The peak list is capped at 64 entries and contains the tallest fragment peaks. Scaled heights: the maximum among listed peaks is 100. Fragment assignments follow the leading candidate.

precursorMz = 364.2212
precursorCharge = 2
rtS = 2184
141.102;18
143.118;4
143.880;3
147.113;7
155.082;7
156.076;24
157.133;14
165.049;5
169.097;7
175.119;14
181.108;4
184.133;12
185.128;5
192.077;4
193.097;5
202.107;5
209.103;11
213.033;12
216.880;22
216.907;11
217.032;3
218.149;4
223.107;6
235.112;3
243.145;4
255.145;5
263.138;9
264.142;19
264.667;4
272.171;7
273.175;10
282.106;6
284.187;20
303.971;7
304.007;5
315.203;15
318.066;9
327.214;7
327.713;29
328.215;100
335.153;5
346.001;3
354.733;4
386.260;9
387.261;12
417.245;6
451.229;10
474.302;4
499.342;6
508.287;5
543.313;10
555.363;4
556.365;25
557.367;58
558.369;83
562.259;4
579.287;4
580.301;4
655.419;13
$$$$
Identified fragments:
y1 +K	147.113
y2 +A	218.149
y3 +P	315.203
y5 +DL	543.313
b2 +AL	185.128
a2	157.133
Candidate peptides:
1. ALDLPAK	85%
Modified residues: none
Monoisotopic mass: 726.4276 Da
Backbone bonds with an ion: 4 of 6
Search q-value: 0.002
Precursor neutral mass: 726.428 Da

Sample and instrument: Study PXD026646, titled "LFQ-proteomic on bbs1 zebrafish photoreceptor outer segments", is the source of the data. The sample analysed here came from Danio rerio. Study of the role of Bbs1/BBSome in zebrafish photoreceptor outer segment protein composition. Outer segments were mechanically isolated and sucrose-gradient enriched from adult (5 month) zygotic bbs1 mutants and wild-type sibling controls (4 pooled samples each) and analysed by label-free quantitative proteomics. The proteins underwent trypsin digestion. Recorded with HCD fragmentation (instrument: Q Exactive HF).